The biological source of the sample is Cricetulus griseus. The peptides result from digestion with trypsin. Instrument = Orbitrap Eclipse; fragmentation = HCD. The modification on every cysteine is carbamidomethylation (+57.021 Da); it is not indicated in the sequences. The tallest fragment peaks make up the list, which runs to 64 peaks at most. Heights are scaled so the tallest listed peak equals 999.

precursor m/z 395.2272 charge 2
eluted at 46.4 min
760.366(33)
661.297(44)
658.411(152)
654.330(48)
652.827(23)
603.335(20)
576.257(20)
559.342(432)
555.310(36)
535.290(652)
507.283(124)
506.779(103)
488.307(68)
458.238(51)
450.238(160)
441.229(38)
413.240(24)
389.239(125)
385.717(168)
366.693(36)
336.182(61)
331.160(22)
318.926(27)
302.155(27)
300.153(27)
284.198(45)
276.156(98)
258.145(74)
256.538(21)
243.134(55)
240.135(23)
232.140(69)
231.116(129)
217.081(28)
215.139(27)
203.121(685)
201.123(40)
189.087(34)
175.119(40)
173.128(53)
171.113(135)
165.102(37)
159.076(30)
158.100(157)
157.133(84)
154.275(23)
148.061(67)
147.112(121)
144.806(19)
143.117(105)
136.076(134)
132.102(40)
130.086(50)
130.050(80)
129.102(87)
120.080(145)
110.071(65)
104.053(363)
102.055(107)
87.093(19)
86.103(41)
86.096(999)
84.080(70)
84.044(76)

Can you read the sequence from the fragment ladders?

The precursor, m/z 395.2272 with charge state 2+, has neutral mass 788.440 Da.

y series read C-terminus first; origin at water plus a proton (19.018):
y1 147.112: +128.094 = K
y2 276.156: +129.044 = E
y3 389.239: +113.083 = L/I
y4 488.307: +99.068 = V
y5 559.342: +71.035 = A
y6 658.411: +99.069 = V
Taking the last y ion from MH+ leaves 131.04 = M

b series (read from the N-terminus; start 1.007, a proton):
b2 231.116: +230.109 = possibly E + T, or M + V (order not shown)
b3 302.155: +71.039 = A

The matched peptide reads MVAVLEK and has a calculated mass of 788.447 Da. The mass differences alone cannot distinguish L from I.

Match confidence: confident, 99%
Assignments: 84.044 = E-H2O immonium | 84.080 = K-NH3 immonium | 86.096 = L/I immonium | 102.055 = E immonium | 104.053 = M immonium | 129.102 = y1-H2O+ | 130.086 = y1-NH3+ | 143.117 = int. VA-CO | 147.112 = y1+ | 171.113 = int. VA | 203.121 = a2+ | 215.139 = int. LE-CO | 231.116 = b2+ | 243.134 = int. LE | 258.145 = y2-H2O+ | 276.156 = y2+ | 284.198 = int. AVL | 302.155 = b3+ | 389.239 = y3+ | 413.240 = int. AVLE | 488.307 = y4+ | 559.342 = y5+ | 658.411 = y6+